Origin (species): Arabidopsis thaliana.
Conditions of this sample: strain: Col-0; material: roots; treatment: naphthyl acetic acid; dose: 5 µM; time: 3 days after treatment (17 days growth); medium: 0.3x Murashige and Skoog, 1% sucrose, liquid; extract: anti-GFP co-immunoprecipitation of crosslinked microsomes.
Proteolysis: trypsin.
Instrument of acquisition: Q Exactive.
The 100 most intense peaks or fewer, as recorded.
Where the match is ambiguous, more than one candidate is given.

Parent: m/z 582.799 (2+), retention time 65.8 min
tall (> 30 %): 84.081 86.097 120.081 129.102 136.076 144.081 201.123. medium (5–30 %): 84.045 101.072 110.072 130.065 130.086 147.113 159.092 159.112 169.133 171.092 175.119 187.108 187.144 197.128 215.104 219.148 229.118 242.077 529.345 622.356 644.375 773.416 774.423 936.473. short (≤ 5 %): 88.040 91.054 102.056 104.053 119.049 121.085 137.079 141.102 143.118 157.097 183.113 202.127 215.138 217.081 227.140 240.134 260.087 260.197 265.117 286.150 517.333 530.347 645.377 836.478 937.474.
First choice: DLYEDLIQR
Probability: 0.99
Molecular formula: C51H81N13O18; Calculated mass: 1163.5823 Da; Share of listed intensity explained: 50%; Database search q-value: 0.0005
Peak labels: 175.119 [y1] | 529.345 [y4] | 644.375 [y5] | 773.416 [y6] | 936.473 [y7] | 229.118 [b2] | 286.150 [y2-NH3] | 88.040 [a1] | 201.123 [a2] | 84.045 [immonium E-H2O] | 86.097 [immonium L/I] | 101.072 [immonium Q] | 102.056 [immonium E] | 136.076 [immonium Y] | 137.079 [immonium Y+i] | 202.127 [a2+i] | 530.347 [y4+i] | 645.377 [y5+i] | 774.423 [y6+i] | 937.474 [y7+i]